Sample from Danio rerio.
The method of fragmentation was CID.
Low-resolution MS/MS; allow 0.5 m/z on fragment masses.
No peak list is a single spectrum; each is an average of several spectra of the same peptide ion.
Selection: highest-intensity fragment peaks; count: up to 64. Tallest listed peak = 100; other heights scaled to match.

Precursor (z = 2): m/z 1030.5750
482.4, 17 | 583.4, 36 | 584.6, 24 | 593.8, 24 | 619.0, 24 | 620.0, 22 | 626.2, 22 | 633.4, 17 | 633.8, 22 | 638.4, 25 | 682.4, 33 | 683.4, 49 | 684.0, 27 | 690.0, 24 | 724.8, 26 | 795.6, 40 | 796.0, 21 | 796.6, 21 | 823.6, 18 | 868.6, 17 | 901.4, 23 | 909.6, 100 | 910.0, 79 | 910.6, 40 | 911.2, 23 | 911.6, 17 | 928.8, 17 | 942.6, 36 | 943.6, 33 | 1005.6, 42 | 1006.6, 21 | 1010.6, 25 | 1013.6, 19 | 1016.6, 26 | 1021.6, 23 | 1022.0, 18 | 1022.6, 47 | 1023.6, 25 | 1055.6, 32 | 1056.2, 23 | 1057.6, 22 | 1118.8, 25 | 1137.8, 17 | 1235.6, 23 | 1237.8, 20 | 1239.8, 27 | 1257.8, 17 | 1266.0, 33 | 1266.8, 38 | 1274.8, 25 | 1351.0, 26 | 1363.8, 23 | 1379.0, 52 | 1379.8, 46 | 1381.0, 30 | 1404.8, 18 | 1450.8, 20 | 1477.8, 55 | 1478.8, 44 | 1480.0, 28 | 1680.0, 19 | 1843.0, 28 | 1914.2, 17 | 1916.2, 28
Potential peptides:
  LEVEWERLPIIVTTYAK, probability 0.99
PTMs: none
Theoretical neutral mass: 2059.1354 Da
Bond coverage: 11 of 16
Residues the ladder does not order: L1-E2, V3-E6, P9-I10
Assigned peaks: y(4)+ (482.4) | y(5)+ (583.4) | b(10)++ (633.4) | y(6)+ (682.4) | b(11)++ (690.0) | y(7)+ (795.6) | y(15)++ (909.6) | b(7)+ (942.6) | y(9)+ (1005.6) | y(9)+ isotope (1006.6) | parent-H2O++ (1021.6) | b(8)+ (1055.6) | y(10)+ (1118.8) | a(10)+ (1237.8) | y(11)-NH3+ (1257.8) | b(10)+ (1266.0) | y(11)+ (1274.8) | b(11)+ (1379.0) | b(11)+ isotope (1379.8) | b(12)+ (1477.8) | b(12)+ isotope (1478.8) | b(14)+ (1680.0) | b(15)+ (1843.0) | b(16)+ (1914.2)